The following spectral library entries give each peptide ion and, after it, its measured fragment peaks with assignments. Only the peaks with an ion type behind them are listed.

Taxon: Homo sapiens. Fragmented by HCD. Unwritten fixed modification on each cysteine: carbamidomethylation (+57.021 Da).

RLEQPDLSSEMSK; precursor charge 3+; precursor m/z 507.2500
129.1026 12 y(1)-H2O
130.0864 4 y(1)-NH3
147.1130 7 y(1)
185.0923 8 internal PD-CO
201.1240 4 internal LS
213.0872 42 internal PD
216.1348 5 y(2)-H2O
217.0823 4 internal SE
234.1452 18 y(2)
270.1926 11 b(2)
286.1045 4 internal SSE-H2O
304.1141 6 internal SSE
326.1713 3 internal PDL
365.1855 16 y(3)
371.2399 4 a(3)
381.2272 3 b(3)-H2O
399.2355 47 b(3)
435.1542 3 internal SSEM
476.2191 4 y(4)-H2O
494.2274 8 y(4)
497.2324 9 y(9)^2
497.7348 10 y(9)^2+i
499.2992 15 a(4)
510.2686 9 b(4)-NH3
527.2946 100 b(4)
581.2584 31 y(5)
650.2767 4 y(6)-H2O
668.2925 60 y(6)
722.3478 17 b(6)-NH3
739.3743 62 b(6)
763.3643 4 y(7)-H2O
781.3763 29 y(7)
852.4605 5 b(7)
878.3900 3 y(8)-H2O
896.4037 13 y(8)
975.4456 3 y(9)-H2O
993.4528 8 y(9)
Certainty: 90%

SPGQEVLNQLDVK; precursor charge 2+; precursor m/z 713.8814
129.1026 27 y(1)-H2O
130.0865 20 y(1)-NH3
147.1131 49 y(1)
157.0974 63 a(2)
185.0924 40 b(2)
186.0869 18 internal GQ
201.1233 10 internal EV-CO
224.1028 15 b(3)-H2O
229.1182 12 internal EV
242.1138 23 b(3)
243.1093 10 internal NQ
246.1816 74 y(2)
283.1403 31 internal PGQ
315.1303 16 internal GQE
342.1759 11 a(4)
352.1628 9 b(4)-H2O
353.1470 10 b(4)-NH3
356.1945 9 internal LNQ
357.1768 14 internal QEV
361.2085 35 y(3)
370.1724 42 b(4)
412.1819 20 internal PGQE
471.2209 22 a(5)
474.2941 25 y(4)
481.2047 9 b(5)-H2O
482.1919 11 b(5)-NH3
499.2146 25 b(5)
511.2554 14 internal PGQEV
570.2888 18 a(6)
581.2632 9 b(6)-NH3
584.3171 21 y(10)-H2O^2
598.2841 28 b(6)
602.3492 15 y(5)
661.8549 16 y(12)-NH3^2
670.3664 68 y(12)^2
683.3749 13 a(7)
693.3552 11 b(7)-H2O
704.8774 13 precursor-H2O^2
705.3743 18 precursor-NH3^2
711.3649 14 b(7)
716.3943 64 y(6)
829.4794 100 y(7)
928.5488 82 y(8)
953.4633 11 b(9)
1039.5819 10 y(9)-H2O
1040.5793 10 y(9)-H2O+i
1057.5912 92 y(9)
1164.5646 9 b(11)-NH3
1168.6259 10 y(10)-NH3
1181.5854 24 b(11)
1225.6426 11 y(11)-NH3
1242.6726 63 y(11)
Certainty: 99%

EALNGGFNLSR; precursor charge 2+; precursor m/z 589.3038
120.0812 21 immonium F
157.1344 6 internal AL-CO
173.0926 20 a(2)
175.1195 16 y(1)
183.0775 10 b(2)-H2O
185.1286 5 internal AL
201.0876 47 b(2)
228.1346 7 internal LN
262.1511 21 y(2)
296.1591 5 b(3)-H2O
314.1719 6 b(3)
375.2351 6 y(3)
489.2777 32 y(4)
636.3480 28 y(5)
693.3707 36 y(6)
733.3603 7 y(7)-NH3
750.3906 85 y(7)
847.4045 24 y(8)-NH3
864.4349 100 y(8)
977.5186 19 y(9)
Certainty: 99%